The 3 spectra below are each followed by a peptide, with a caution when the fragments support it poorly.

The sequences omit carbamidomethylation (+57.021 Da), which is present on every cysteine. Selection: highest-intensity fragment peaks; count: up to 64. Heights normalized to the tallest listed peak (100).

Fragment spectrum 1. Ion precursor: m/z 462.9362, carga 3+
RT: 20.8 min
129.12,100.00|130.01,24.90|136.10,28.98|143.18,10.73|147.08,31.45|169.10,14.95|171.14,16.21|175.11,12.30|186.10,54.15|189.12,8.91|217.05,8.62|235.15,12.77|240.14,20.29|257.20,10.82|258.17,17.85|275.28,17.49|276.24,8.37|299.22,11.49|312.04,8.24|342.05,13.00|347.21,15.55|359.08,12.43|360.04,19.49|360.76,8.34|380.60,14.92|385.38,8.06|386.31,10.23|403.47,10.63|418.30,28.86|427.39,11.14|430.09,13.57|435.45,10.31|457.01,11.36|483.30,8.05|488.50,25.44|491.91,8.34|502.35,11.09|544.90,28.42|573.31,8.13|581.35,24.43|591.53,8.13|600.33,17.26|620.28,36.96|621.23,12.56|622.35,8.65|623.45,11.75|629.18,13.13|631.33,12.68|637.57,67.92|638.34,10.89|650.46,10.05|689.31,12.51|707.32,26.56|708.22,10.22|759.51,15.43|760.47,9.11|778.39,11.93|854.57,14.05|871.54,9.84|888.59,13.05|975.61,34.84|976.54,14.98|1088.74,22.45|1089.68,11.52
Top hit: IGQLSEKEVQKK (99%)
Chemical formula: C60H107N17O20
Cleavages seen: 10 of 11
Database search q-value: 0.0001
What each peak is: 129.12 y1-H2O, 143.18 a2, 147.08 y1, 171.14 b2, 257.20 y2-H2O, 275.28 y2, 299.22 b3, 380.60 y6++, 386.31 y3-NH3, 457.01 parent-H2O+++, 488.50 y8++, 502.35 y4, 544.90 y9++, 631.33 y5, 637.57 y11++, 759.51 y6, 760.47 y6 iso1, 871.54 y7-NH3, 888.59 y7, 975.61 y8, 976.54 y8 iso1, 1088.74 y9, 1089.68 y9 iso1

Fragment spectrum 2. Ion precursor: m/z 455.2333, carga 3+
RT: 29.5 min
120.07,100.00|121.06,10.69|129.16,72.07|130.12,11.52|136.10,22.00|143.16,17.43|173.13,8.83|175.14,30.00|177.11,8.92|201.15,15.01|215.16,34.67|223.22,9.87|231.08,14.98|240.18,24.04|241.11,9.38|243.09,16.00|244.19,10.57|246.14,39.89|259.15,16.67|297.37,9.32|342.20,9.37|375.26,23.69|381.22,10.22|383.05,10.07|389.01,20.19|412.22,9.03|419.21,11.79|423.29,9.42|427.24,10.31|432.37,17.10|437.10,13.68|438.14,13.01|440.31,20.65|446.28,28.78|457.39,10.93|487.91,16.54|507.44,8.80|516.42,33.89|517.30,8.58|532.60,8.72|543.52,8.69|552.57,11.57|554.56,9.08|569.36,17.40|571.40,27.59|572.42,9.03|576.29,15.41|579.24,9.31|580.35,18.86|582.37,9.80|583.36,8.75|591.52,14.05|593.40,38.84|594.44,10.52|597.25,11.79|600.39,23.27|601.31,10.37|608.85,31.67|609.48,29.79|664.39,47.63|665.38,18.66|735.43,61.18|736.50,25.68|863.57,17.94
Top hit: IEEEKAAFAEAR (50%); alternatively LEEEKAAFAEAR (50%)
These differ only by I and L, which have the same mass.
What each peak is for the first candidate: 120.07 Imm-F, 175.14 y1, 215.16 a2, 243.09 b2, 246.14 y2, 297.37 y5++, 375.26 y3, 432.37 y8++, 446.28 y4, 576.29 y5-NH3, 593.40 y5, 594.44 y5 iso1, 664.39 y6, 665.38 y6 iso1, 735.43 y7, 736.50 y7 iso1, 863.57 y8

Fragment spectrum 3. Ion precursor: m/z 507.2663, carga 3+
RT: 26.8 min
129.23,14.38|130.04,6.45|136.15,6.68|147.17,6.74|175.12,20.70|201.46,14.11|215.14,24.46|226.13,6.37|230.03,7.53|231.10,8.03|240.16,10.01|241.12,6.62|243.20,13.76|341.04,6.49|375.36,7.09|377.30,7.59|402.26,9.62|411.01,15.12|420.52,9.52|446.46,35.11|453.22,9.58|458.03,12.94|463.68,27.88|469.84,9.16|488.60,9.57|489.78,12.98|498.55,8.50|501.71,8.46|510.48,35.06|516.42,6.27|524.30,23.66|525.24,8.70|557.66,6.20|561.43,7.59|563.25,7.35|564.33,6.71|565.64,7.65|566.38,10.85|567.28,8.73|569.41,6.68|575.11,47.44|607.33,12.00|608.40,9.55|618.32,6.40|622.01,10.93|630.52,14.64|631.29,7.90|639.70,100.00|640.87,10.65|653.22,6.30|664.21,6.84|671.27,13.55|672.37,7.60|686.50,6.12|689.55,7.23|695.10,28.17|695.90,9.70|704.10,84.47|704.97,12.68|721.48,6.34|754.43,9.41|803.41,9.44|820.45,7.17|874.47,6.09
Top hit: IEEEKAAFAEARR (50%); alternatively LEEEKAAFAEARR (50%)
These differ only by I and L, which have the same mass.
What each peak is for the first candidate: 175.12 y1, 215.14 a2, 243.20 b2, 375.36 y6++, 402.26 y3, 411.01 y7++, 446.46 y8++, 469.84 y12+++, 510.48 y9++, 575.11 y10++, 639.70 y11++, 704.10 y12++, 820.45 y7, 874.47 y8-NH3

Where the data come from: Taxon: Mus musculus. Protease: trypsin. Fragments were measured at unit resolution, so match them within 0.5 m/z.